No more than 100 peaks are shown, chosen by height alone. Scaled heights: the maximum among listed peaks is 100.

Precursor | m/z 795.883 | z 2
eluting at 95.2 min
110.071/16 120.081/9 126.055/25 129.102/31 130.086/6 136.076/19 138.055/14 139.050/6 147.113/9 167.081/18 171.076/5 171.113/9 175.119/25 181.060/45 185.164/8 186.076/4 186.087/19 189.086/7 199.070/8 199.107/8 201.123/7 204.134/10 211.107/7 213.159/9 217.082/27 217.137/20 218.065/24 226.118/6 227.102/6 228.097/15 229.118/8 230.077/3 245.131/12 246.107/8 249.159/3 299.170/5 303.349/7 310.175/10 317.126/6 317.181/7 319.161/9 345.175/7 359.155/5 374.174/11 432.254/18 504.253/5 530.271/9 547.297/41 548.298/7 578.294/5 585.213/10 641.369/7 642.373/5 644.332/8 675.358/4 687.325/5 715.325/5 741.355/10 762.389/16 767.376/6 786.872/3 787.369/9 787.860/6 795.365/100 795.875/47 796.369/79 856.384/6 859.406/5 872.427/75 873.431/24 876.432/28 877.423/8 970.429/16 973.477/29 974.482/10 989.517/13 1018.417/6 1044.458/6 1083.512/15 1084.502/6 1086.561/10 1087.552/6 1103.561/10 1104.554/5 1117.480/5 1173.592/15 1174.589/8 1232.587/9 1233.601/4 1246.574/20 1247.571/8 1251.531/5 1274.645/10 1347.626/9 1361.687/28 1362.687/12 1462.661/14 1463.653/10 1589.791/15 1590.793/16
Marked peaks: Imm-F (120.081), y1 (175.119), b2-H2O (226.118), b2-NH3 (227.102), b3 (359.155), y4-NH3 (530.271), y4 (547.297), y4 13C (548.298), b5-NH3 (585.213), y5 (675.358), b6 (715.325), y6 (762.389), precursor-H2O++ (786.872), precursor-NH3++ (787.369), precursor++ (795.875), y7-NH3 (859.406), y7 (876.432), y8 (989.517), b9 (1044.458), y9 (1103.561), y11 (1347.626), y12 (1462.661), y12 13C (1463.653)
Shortlist:
* KDDENINSQPFQR	99%
Elemental formula: C66H103N21O25 | Cleavages seen: 10 of 12 | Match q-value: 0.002 | Observed mass: 1589.751 Da

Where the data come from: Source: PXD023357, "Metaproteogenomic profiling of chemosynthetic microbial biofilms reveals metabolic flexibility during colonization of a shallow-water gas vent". Proteolysis was carried out with trypsin.